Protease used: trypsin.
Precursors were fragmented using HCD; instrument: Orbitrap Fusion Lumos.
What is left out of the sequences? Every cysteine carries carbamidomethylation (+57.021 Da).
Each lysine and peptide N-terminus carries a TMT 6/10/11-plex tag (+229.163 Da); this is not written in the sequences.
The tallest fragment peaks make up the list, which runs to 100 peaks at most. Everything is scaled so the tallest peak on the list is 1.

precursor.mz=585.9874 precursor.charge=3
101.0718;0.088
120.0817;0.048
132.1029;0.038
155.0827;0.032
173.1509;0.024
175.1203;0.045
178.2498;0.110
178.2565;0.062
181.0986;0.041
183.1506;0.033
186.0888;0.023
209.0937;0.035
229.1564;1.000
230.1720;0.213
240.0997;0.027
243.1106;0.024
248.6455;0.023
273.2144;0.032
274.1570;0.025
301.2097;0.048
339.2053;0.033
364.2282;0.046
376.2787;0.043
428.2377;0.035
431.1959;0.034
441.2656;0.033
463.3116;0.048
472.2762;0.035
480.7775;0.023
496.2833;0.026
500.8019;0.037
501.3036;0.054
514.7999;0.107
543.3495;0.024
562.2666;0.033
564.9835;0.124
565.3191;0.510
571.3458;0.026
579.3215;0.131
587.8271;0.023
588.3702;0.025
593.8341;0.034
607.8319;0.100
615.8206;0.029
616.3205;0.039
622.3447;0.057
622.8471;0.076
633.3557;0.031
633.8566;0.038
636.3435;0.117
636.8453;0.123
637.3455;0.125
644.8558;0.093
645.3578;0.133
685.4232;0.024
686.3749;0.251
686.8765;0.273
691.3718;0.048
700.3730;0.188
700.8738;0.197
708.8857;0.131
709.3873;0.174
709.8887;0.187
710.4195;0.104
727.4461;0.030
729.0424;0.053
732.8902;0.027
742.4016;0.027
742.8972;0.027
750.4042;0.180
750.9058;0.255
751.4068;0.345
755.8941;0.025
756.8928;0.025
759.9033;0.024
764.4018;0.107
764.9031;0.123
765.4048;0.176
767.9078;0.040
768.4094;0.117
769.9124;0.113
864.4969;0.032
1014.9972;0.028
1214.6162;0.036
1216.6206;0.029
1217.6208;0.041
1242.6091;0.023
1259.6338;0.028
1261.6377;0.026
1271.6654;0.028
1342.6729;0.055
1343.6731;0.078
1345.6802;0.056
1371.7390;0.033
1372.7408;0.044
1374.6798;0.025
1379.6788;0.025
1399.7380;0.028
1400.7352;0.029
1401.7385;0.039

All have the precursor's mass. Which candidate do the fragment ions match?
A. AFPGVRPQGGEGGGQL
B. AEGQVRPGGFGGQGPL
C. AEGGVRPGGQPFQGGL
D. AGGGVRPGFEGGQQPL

D - AGGGVRPGFEGGQQPL. Count of matched b and y ions: 2 for A, 4 for B, 3 for C and 15 for D.

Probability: 99%
Ions assigned: 101.0718 imm Q; 120.0817 imm F; 132.1029 y1; 229.1564 y2; 230.1720 intact tag; 243.1106 internal GGQ; 273.2144 a1; 301.2097 b1; 339.2053 y3-H2O; 364.2282 b6^2+; 431.1959 internal PGFE; 441.2656 b8^2+; 472.2762 b4; 514.7999 b9^2+; 543.3495 a5; 571.3458 b5; 579.3215 b10^2+; 607.8319 b11^2+; 636.3435 b12^2+; 636.8453 b12^2+ 13C; 637.3455 b12^2+ 13C2; 691.3718 b13-H2O^2+; 700.3730 b13^2+; 700.8738 b13^2+ 13C; 710.4195 b6-NH3; 727.4461 b6; 755.8941 b14-NH3^2+; 764.4018 b14^2+; 764.9031 b14^2+ 13C; 765.4048 b14^2+ 13C2; 864.4969 b8-NH3; 1371.7390 a13; 1372.7408 a13 13C; 1399.7380 b13; 1400.7352 b13 13C; 1401.7385 b13 13C2